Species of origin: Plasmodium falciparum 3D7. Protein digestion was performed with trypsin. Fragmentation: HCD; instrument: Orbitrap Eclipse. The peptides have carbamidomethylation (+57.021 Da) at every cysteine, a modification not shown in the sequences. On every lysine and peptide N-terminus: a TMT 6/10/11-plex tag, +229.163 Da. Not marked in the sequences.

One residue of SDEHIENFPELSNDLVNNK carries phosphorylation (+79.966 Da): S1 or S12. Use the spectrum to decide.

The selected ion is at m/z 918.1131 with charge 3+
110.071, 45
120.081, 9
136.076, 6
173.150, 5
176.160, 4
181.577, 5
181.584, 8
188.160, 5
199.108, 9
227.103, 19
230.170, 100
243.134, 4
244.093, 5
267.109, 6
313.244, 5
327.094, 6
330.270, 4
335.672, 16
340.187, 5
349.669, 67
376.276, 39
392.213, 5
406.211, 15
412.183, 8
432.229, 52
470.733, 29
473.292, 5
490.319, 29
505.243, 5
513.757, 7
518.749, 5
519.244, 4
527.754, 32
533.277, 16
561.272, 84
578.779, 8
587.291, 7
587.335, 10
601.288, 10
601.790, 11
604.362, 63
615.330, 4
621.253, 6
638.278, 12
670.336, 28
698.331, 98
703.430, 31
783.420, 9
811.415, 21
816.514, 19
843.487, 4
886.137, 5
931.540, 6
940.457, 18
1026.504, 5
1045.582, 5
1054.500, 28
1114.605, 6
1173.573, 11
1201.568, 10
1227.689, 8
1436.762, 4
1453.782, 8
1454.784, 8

SDEHIENFPELS[Phospho]NDLVNNK, with S12 as the site. Compatible with b4++ at 349.669, b3 at 561.272 and b4 at 698.331: S12. Not compatible: S1.

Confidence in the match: high
Fragment matches:
376.276 y1
490.319 y2
604.362 y3
703.430 y4
816.514 y5
931.540 y6
1045.582 y7
432.229 b2
561.272 b3
698.331 b4
349.669 b4++
811.415 b5
406.211 b5++
940.457 b6
470.733 b6++
1054.500 b7
527.754 b7++
1201.568 b8
601.288 b8++
473.292 y2-NH3
587.335 y3-NH3
1114.605 y8-H3PO4
1227.689 y9-H3PO4
1453.782 y11-H3PO4
518.749 b7-H2O++
519.244 b7-NH3++
533.277 a3
670.336 a4
783.420 a5
1026.504 a7
1173.573 a8
199.108 int(PE-CO)
227.103 int(PE)
243.134 int(IE)
244.093 int(EN)
267.109 int(EH)
340.187 int(PEL)
110.071 Imm-H
120.081 Imm-F
230.170 tag ion
601.790 b8++ M+1
1454.784 y11-H3PO4 M+1